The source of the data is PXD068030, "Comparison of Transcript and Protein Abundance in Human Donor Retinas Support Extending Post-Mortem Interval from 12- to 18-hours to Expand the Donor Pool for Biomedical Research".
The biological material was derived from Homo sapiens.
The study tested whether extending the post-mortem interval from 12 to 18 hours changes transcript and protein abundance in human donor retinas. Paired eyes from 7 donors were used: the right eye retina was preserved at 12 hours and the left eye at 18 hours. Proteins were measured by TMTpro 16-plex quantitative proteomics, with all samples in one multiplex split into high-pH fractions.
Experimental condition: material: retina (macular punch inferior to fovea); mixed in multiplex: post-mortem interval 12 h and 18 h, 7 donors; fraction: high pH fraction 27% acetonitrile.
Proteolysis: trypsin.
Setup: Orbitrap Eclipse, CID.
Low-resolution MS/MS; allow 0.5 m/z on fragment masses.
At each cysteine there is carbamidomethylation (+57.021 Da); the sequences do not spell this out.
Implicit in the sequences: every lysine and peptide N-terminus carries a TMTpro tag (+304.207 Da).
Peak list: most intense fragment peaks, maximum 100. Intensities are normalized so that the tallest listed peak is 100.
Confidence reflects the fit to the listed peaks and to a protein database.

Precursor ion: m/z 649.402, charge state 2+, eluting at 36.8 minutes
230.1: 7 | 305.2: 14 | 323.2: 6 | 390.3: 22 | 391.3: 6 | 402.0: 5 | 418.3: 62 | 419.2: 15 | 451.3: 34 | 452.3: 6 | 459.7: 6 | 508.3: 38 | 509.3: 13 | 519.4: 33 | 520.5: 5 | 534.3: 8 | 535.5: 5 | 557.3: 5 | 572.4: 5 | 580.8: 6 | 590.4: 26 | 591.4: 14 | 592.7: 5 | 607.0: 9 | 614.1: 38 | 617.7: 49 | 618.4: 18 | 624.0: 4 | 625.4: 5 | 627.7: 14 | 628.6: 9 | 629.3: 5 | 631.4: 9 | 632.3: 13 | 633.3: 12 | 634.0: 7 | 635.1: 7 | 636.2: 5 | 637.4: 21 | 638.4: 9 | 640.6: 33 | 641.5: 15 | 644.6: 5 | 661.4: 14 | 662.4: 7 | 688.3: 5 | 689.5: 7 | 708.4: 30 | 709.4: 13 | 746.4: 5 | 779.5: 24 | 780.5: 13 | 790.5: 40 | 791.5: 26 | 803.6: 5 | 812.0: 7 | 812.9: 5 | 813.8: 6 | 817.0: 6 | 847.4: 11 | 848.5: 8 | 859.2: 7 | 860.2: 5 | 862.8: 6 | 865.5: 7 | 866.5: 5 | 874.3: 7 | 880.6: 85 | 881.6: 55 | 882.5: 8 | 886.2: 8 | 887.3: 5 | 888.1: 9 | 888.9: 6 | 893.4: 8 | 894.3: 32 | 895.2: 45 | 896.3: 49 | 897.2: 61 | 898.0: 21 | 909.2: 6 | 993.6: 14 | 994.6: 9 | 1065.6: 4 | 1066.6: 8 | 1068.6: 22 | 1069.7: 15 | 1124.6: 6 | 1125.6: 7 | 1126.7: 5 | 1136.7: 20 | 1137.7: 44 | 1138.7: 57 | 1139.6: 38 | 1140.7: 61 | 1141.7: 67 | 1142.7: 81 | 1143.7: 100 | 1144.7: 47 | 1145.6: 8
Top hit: ITAAEGK
Conf.: very high, 99%
Alternative assignments: none close
Modified residues: only the fixed ones
Calculated monoisotopic mass: 1296.7898 Da
Cleavages seen: 6 of 6
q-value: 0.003
Neutral mass: 1296.789 Da
Order not shown by the fragments: none
Interpreted peaks:
390.3  a1
418.3  b1
419.2  b1 13C
451.3  y1
452.3  y1 13C
508.3  y2
509.3  y2 13C
519.4  b2
520.5  b2 13C
572.4  b3-H2O
590.4  b3
637.4  y3
638.4  y3 13C
640.6  prec-H2O 2+
661.4  b4
662.4  b4 13C
708.4  y4
709.4  y4 13C
779.5  y5
780.5  y5 13C
790.5  b5
791.5  b5 13C
847.4  b6
848.5  b6 13C
880.6  y6
881.6  y6 13C